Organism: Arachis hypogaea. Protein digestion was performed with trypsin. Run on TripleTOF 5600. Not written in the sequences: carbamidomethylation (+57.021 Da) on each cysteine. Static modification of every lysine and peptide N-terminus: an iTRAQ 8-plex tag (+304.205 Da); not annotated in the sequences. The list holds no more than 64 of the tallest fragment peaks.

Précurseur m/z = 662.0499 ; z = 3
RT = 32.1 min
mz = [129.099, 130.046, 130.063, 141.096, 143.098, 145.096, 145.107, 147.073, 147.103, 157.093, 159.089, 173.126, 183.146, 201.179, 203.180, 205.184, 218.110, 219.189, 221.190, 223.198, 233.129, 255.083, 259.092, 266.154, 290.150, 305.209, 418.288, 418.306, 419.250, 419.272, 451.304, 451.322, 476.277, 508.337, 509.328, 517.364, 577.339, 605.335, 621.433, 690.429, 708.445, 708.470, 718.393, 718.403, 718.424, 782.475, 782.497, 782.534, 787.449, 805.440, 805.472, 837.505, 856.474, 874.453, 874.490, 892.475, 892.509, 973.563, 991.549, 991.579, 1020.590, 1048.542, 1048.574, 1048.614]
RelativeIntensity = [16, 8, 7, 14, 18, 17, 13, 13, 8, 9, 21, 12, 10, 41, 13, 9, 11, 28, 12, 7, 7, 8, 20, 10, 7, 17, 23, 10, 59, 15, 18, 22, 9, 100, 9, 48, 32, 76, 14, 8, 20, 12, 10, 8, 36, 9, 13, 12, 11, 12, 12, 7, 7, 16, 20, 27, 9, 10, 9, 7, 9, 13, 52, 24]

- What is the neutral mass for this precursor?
  1983.128 Da = 3 × (m/z − 1.00728).

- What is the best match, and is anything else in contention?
  1. NWISSVGVESIGK - 0.99

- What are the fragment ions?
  [(419.250, "b1"), (451.322, "y1"), (508.337, "y2"), (577.339, "a2"), (605.335, "b2"), (621.433, "y3"), (690.429, "a3"), (708.445, "y4"), (718.424, "b3"), (787.449, "b4-18"), (805.440, "b4"), (837.505, "y5"), (892.475, "b5"), (991.549, "b6"), (1048.574, "b7")]

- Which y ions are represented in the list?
  y1, y2, y3, y4 and y5.

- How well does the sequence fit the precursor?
  Calculated m/z: 662.0490; error: +1.4 ppm.

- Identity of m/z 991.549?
  Peak at m/z 991.549, assigned b6: the first 6 residues (NWISSV), charge 1+.